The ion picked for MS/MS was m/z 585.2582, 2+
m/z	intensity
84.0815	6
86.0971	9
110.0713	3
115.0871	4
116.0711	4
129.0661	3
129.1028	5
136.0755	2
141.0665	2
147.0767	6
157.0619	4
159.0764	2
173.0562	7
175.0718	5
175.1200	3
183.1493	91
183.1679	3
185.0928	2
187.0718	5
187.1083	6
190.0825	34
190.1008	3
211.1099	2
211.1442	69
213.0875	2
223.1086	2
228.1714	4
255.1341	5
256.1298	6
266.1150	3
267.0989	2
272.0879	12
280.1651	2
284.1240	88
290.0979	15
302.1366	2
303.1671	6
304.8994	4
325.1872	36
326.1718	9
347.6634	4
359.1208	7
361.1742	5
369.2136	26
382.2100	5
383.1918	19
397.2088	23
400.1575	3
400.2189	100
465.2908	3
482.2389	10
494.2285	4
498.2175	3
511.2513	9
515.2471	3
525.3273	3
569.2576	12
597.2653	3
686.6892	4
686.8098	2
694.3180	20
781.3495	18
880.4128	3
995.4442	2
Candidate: SSDVSPDGSYR
Assignment confidence: strong
Runners-up: -
Molecular formula: C47H72N14O21
Theoretical neutral mass: 1168.4996 Da
Intensity explained: 14%
Bonds covered: 7 of 10
Taxon: Hermetia illucens
Observed mass: 1168.502 Da
Order taken from the database: G8-Y10
Marked peaks:
y1 175.1200
y4 482.2389
y5 597.2653
y6 694.3180
y6^2 347.6634
y7 781.3495
y8 880.4128
y9 995.4442
y9^2 498.2175
b2 175.0718
b3 290.0979
b2-H2O 157.0619
b3-H2O 272.0879
a2 147.0767
immonium Y 136.0755

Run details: Material from Hermetia illucens was analysed. Conditions of this sample: material: whole larvae; time: fifth-instar larvae, 24 h after challenge; treatment: untreated control; extract: 8 M urea lysate, ultrafiltration filtrate (peptides). No protease step here; the peptides were measured undigested. Fragmentation was carried out by HCD, with Q Exactive HF-X as the instrument.